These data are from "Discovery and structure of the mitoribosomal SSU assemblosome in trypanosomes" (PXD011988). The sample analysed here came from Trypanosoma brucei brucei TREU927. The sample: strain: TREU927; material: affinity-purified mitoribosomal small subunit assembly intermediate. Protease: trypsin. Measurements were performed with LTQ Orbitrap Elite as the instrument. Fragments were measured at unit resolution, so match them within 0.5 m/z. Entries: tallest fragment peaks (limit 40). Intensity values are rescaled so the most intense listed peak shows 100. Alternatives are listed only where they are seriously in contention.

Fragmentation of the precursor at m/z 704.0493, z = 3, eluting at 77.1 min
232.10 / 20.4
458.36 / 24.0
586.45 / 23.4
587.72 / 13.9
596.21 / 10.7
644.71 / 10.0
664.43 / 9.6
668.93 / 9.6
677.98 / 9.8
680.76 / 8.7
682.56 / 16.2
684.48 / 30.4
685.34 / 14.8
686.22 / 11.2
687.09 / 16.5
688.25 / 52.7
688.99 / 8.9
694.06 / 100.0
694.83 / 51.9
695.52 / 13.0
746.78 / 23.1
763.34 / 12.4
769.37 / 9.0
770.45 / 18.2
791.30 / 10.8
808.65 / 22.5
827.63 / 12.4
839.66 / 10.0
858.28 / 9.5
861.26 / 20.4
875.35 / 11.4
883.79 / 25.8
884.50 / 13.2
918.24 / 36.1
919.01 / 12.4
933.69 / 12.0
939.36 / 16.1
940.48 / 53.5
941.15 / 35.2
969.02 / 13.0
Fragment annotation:
ion	m/z
y2 +GR	232.10
y4 +LL	458.36
y5 +Q	586.45
y7 +AL	770.45
y8 +N	884.50
b14(2+)	763.34
b17(2+) +QLL	940.48
Top candidate: GKLPEEVEC[+57.0215]IANALQLLGR (confidence 90%)
Modifications: carbamidomethylation on C9 | Chemical formula: C91H156N26O29S | Mass error: +0.4 ppm | Intensity explained: 20% | Bonds covered: 5 of 18 | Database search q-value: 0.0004 | Protein: Uncharacterized protein (Tb10.70.6170, Q38C69) | Taxon: Trypanosoma brucei